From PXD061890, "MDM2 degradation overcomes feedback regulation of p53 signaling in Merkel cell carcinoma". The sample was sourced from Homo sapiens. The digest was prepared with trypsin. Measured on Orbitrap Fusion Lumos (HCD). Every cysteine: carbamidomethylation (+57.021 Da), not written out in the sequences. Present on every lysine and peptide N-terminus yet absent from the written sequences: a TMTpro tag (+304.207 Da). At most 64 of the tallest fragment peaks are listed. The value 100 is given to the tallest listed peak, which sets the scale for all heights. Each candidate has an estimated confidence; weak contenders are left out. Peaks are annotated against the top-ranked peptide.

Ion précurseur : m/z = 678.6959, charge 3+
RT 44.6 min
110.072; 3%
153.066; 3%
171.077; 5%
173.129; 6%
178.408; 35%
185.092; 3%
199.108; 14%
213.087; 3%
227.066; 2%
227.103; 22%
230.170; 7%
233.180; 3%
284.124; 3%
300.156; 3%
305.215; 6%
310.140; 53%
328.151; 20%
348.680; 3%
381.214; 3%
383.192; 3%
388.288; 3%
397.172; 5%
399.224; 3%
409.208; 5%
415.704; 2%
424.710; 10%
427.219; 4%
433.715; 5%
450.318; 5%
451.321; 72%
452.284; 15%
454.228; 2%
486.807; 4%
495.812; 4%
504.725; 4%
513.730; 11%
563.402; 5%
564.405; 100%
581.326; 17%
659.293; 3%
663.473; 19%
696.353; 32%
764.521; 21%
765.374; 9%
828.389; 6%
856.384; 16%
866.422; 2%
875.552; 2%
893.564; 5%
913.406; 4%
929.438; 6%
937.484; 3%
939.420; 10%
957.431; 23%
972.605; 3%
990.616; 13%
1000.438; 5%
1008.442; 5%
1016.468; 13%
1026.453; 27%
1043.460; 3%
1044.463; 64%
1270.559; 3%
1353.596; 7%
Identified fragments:
ion	m/z
y1	451.32
y2	564.41
y3	663.47
y4	764.52
y5	893.56
y6	990.62
y6++	495.81
b1	452.28
b2	581.33
b3	696.35
b4	856.38
b5	957.43
b6	1044.46
b8	1270.56
y5-H2O	875.55
y6-H2O	972.61
y6-H2O++	486.81
b5-H2O	939.42
b6-H2O	1026.45
b9-H2O	1353.60
a4	828.39
a5	929.44
a6	1016.47
internal SP	185.09
internal PE-CO	199.11
internal PE	227.10
internal PET-H2O	310.14
internal PET	328.15
internal PETV	427.22
intact tag	305.22
Candidate sequences:
1) FEDCTSPETVIK, probability 99%
Modified residues: only the fixed ones
Elemental formula: C77[13C]14H146N16[15N]4O29S
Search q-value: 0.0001
Measured neutral mass: 2033.066 Da